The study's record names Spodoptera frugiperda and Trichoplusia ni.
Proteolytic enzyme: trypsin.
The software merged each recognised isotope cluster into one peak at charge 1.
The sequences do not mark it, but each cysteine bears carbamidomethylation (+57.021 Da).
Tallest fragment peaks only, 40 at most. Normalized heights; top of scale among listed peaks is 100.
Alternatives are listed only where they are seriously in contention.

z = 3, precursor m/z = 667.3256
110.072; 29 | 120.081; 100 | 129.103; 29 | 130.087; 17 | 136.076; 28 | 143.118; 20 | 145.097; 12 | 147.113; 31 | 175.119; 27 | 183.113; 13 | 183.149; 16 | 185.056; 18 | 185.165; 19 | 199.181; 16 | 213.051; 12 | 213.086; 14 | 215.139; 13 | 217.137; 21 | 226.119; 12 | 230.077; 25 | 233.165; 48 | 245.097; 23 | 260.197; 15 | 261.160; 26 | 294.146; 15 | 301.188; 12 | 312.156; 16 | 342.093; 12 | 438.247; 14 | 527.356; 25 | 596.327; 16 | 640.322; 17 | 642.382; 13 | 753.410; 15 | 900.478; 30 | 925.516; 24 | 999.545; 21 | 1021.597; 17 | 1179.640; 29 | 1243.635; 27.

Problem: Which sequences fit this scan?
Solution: {"DNEDVLAPM[+15.9949]VFLAMHGPK": "99%"}

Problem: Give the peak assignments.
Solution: 110.072 -> Imm-H, 120.081 -> Imm-F, 129.103 -> y1-H2O, 130.087 -> y1-NH3, 147.113 -> y1, 213.051 -> b2-NH3, 230.077 -> b2, 233.165 -> FL-CO internal, 245.097 -> PM[+15.9949] internal, 261.160 -> FL internal, 301.188 -> y3, 312.156 -> y6-NH3 2+, 342.093 -> b3-NH3, 438.247 -> y4, 640.322 -> y6, 753.410 -> y7, 900.478 -> y8, 999.545 -> y9, 1179.640 -> y11-CH4SO, 1243.635 -> y11

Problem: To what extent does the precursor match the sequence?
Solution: The theoretical value, m/z 667.3254, yields a relative error of +0.3 ppm.

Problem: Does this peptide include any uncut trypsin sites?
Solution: None present.

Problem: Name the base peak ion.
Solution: m/z 120.081 is labelled Imm-F, which refers to the immonium ion of phenylalanine.

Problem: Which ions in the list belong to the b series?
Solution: b2.